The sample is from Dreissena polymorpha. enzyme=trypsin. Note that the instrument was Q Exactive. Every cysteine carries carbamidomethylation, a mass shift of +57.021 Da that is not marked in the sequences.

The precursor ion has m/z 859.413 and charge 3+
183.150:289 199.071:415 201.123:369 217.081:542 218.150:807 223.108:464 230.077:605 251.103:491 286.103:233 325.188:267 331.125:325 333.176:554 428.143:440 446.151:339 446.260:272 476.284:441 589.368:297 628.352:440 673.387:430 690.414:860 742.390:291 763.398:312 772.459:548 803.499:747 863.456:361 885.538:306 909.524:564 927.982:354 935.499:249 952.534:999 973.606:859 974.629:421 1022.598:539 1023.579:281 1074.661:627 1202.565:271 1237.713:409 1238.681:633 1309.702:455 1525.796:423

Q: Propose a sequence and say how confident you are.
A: GGDTDYLESLSEASEHIVNLLDAK
Estimated confidence: 90%

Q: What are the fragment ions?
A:
y2: 218.150
y11: 1238.681
b3: 230.077
y3: 333.176
y7: 772.459
internal DT: 217.081
y9: 1022.598
y12: 1309.702
b5-H2O: 428.143
y6: 673.387
y14: 1525.796
internal DT-H2O: 199.071
y2-NH3: 201.123
y16++: 863.456
y17++: 927.982
b5: 446.151
b4: 331.125
y14++: 763.398
y8: 885.538
y4: 446.260

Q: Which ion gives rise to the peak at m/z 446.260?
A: The signal at m/z 446.260 is annotated y4: the last 4 residues (LDAK), charge 1+.